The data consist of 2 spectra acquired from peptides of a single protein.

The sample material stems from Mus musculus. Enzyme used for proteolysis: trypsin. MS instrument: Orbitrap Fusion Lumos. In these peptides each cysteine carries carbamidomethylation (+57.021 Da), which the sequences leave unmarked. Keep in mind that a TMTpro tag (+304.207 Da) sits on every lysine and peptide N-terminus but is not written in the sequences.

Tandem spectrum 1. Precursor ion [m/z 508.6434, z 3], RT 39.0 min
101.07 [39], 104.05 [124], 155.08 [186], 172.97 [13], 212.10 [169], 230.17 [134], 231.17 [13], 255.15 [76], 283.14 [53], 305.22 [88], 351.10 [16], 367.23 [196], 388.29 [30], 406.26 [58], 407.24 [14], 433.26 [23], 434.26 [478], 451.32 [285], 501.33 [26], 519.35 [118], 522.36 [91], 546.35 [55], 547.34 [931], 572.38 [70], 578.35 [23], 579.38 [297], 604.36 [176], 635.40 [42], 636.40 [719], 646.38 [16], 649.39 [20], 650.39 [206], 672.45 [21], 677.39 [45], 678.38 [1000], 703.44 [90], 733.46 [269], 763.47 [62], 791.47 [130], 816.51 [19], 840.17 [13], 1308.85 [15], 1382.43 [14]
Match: ELMIPGGAK
Est. probability: 99%
Assigned peaks:
  451.32 y1+
  522.36 y2+
  579.38 y3+
  636.40 y4+
  733.46 y5+
  367.23 y5++
  434.26 b1+
  547.34 b2+
  678.38 b3+
  791.47 b4+
  406.26 a1+
  519.35 a2+
  650.39 a3+
  763.47 a4+
  155.08 PG internal
  212.10 PGG internal
  283.14 PGGA internal
  104.05 M immonium
  305.22 cleaved tag

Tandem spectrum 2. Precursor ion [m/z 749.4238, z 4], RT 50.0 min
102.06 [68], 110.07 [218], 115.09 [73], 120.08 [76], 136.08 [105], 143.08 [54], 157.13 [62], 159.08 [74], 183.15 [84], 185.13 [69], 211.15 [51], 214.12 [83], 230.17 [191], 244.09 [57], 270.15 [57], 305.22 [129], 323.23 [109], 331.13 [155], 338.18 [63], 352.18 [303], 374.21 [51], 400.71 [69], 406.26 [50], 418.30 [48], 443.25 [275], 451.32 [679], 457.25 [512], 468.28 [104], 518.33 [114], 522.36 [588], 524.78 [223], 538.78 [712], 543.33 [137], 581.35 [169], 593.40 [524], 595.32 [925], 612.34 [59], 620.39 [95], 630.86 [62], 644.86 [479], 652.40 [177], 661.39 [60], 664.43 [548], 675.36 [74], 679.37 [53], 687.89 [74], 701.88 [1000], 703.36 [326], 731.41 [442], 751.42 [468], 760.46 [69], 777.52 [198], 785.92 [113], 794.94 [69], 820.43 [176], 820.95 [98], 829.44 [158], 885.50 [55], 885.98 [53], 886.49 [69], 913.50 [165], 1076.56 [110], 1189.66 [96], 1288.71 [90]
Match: THCPIYLVNVSSISAGDVIAAAK
Est. probability: 99%
Assigned peaks:
  451.32 y1+
  522.36 y2+
  593.40 y3+
  664.43 y4+
  777.52 y5+
  406.26 b1+
  543.33 b2+
  703.36 b3+
  352.18 b3++
  400.71 b4++
  913.50 b5+
  457.25 b5++
  1076.56 b6+
  538.78 b6++
  595.32 b7++
  1288.71 b8+
  644.86 b8++
  701.88 b9++
  751.42 b10++
  794.94 b11++
  785.92 b11-H2O++
  829.44 b12-H2O++
  885.98 b13-H2O++
  675.36 a3+
  885.50 a5+
  115.09 AA-CO internal
  143.08 AA internal
  157.13 IA-CO internal
  159.08 SA internal
  183.15 PI-CO internal
  185.13 IA internal
  211.15 PI internal
  214.12 VN internal
  244.09 AGD internal
  331.13 SAGD internal
  374.21 PIY internal
  110.07 H immonium
  136.08 Y immonium
  305.22 cleaved tag
  886.49 b13-H2O++ M+1

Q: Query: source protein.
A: Dihydropyrimidinase-related protein 5 (Dpysl5, Q9EQF6).

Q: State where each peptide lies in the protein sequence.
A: ELMIPGGAK (41-49), THCPIYLVNVSSISAGDVIAAAK (239-261).

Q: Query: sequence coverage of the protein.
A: Coverage = 32/564 residues = 6%.